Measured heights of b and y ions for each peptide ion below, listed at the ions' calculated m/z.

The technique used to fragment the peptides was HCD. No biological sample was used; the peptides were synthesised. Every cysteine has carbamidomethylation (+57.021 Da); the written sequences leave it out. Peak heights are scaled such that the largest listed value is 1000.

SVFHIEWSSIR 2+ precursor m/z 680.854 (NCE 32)
175.119 130 (y1)
187.108 170 (b2)
288.203 20 (y2)
334.176 30 (b3)
375.235 50 (y3)
462.267 140 (y4)
471.235 420 (b4)
514.270 810 (y8^2+)
584.319 150 (b5)
587.804 530 (y9^2+)
637.338 40 (y10^2+)
648.346 360 (y5)
713.362 90 (b6)
777.389 940 (y6)
890.473 1000 (y7)
899.441 20 (b7)
986.473 10 (b8)
1027.532 380 (y8)
1174.600 170 (y9)

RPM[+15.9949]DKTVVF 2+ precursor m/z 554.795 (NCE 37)
166.086 1000 (y1)
254.161 163 (b2)
265.155 816 (y2)
322.663 61 (b5^2+)
373.187 653 (b6^2+)
401.197 163 (b3)
422.721 735 (b7^2+)
472.255 184 (b8^2+)
516.224 673 (b4)
644.318 877 (b5)
745.366 694 (b6)
844.435 714 (b7)
943.503 61 (b8)

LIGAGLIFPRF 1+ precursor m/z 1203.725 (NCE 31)
355.234 200 (b4)
412.255 900 (b5)
419.240 690 (y3)
525.340 1000 (b6)
566.309 450 (y4)
638.424 420 (b7)
679.393 200 (y5)
785.492 260 (b8)
1038.646 490 (b10)

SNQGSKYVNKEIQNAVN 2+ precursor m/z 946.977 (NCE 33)
133.061 290 (y1)
202.082 630 (b2)
232.129 320 (y2)
303.166 60 (y3)
330.141 430 (b3)
387.162 340 (b4)
417.209 60 (y4)
474.194 250 (b5)
545.268 220 (y5)
553.783 70 (b10^2+)
602.289 250 (b6)
618.304 650 (b11^2+)
674.846 270 (b12^2+)
738.876 500 (b13^2+)
765.353 640 (b7)
787.394 290 (y7)
795.897 490 (b14^2+)
831.416 800 (b15^2+)
864.421 1000 (b8)
880.950 320 (b16^2+)
915.489 120 (y8)
978.464 550 (b9)
1029.532 230 (y9)
1106.559 300 (b10)
1128.601 120 (y10)
1235.601 490 (b11)
1291.664 110 (y11)
1348.686 440 (b12)
1476.744 240 (b13)
1661.824 80 (b15)

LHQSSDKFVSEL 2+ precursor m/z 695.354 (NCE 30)
132.102 40 (y1)
251.150 1000 (b2)
261.145 40 (y2)
348.177 110 (y3)
379.209 260 (b3)
447.245 20 (y4)
466.241 30 (b4)
472.235 90 (b8^2+)
521.769 90 (b9^2+)
553.273 10 (b5)
565.285 70 (b10^2+)
594.313 20 (y5)
629.807 170 (b11^2+)
638.812 410 (y11^2+)
668.300 70 (b6)
722.408 30 (y6)
796.395 60 (b7)
837.435 20 (y7)
924.467 40 (y8)
943.463 60 (b8)
1011.499 160 (y9)
1042.532 180 (b9)
1129.564 40 (b10)
1139.558 230 (y10)
1258.606 10 (b11)

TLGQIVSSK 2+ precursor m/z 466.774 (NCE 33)
147.113 70 (y1)
215.139 250 (b2)
234.145 110 (y2)
272.160 30 (b3)
321.177 450 (y3)
400.219 30 (b4)
416.250 10 (y8^2+)
420.245 310 (y4)
533.329 190 (y5)
661.388 60 (y6)
718.409 1000 (y7)
831.493 50 (y8)

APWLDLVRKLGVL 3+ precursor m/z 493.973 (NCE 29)
132.102 68 (y1)
169.097 136 (b2)
355.176 23 (b3)
449.316 159 (y8^2+)
506.829 136 (y9^2+)
563.371 454 (y10^2+)
656.411 1000 (y11^2+)
704.937 227 (y12^2+)
1012.651 45 (y9)

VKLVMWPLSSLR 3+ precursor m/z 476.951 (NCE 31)
175.119 90 (y1)
228.171 60 (b2)
288.203 20 (y2)
336.706 450 (y6^2+)
341.255 50 (b3)
375.235 90 (y3)
379.225 50 (b6^2+)
427.751 60 (b7^2+)
429.745 20 (y7^2+)
440.323 40 (b4)
462.267 940 (y4)
571.364 160 (b5)
575.351 550 (y5)
665.389 10 (y11^2+)
672.404 1000 (y6)
757.443 280 (b6)
858.483 40 (y7)
989.524 20 (y8)

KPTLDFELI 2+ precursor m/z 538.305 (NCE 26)
132.102 400 (y1)
226.155 20 (b2)
245.186 240 (y2)
416.216 100 (b7^2+)
440.287 30 (b4)
472.758 70 (b8^2+)
555.314 60 (b5)
702.382 100 (b6)
831.425 1000 (b7)
944.509 740 (b8)

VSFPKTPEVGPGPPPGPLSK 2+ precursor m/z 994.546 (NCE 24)
147.113 20 (y1)
234.145 30 (y2)
334.176 10 (b3)
431.229 10 (b4)
444.282 80 (y4)
501.303 20 (y5)
559.324 120 (b5)
598.356 70 (y6)
660.372 610 (b6)
664.864 20 (y14^2+)
695.409 90 (y7)
715.388 30 (y15^2+)
779.435 10 (y16^2+)
792.461 180 (y8)
827.962 1000 (y17^2+)
849.483 20 (y9)
877.977 20 (b18^2+)
886.467 60 (b8)
901.496 260 (y18^2+)
921.493 60 (b19^2+)
945.012 60 (y19^2+)
946.536 160 (y10)
985.535 600 (b9)
1003.557 350 (y11)
1042.557 90 (b10)
1102.625 80 (y12)
1196.631 80 (b12)
1231.668 10 (y13)
1293.684 30 (b13)
1328.721 710 (y14)
1390.737 30 (b14)
1429.769 180 (y15)
1544.811 30 (b16)
1557.864 30 (y16)
1654.916 60 (y17)

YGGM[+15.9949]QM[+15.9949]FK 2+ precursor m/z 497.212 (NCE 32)
147.113 160 (y1)
221.092 400 (b2)
278.114 173 (b3)
294.181 147 (y2)
358.659 80 (y5^2+)
387.170 53 (y6^2+)
415.680 80 (y7^2+)
425.149 40 (b4)
441.217 160 (y3)
569.275 187 (y4)
716.311 67 (y5)
773.332 333 (y6)
830.354 1000 (y7)